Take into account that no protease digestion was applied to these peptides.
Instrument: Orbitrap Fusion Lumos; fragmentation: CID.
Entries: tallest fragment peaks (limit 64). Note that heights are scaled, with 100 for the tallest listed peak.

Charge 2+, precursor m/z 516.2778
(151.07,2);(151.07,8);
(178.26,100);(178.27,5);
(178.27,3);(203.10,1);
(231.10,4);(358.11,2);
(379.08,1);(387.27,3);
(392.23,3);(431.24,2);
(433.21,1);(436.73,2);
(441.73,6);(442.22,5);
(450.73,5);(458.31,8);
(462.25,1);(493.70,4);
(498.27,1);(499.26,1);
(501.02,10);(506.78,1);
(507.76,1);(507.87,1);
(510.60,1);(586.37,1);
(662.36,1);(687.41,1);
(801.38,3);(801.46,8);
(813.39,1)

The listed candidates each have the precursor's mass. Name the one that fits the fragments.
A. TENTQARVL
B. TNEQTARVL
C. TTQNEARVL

The answer is A. b and y ions matched in the spectrum: 8 for A, 5 for B and 5 for C.

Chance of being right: 0.99
Fragment matches: a2 at 203.10, b2 at 231.10, y3 at 387.27, y7-H2O(2+) at 392.23, b8-H2O(2+) at 441.73, b8-NH3(2+) at 442.22, b8(2+) at 450.73, y4 at 458.31, precursor-NH3(2+) at 507.76, y5 at 586.37, y6 at 687.41, b7 at 801.38, y7 at 801.46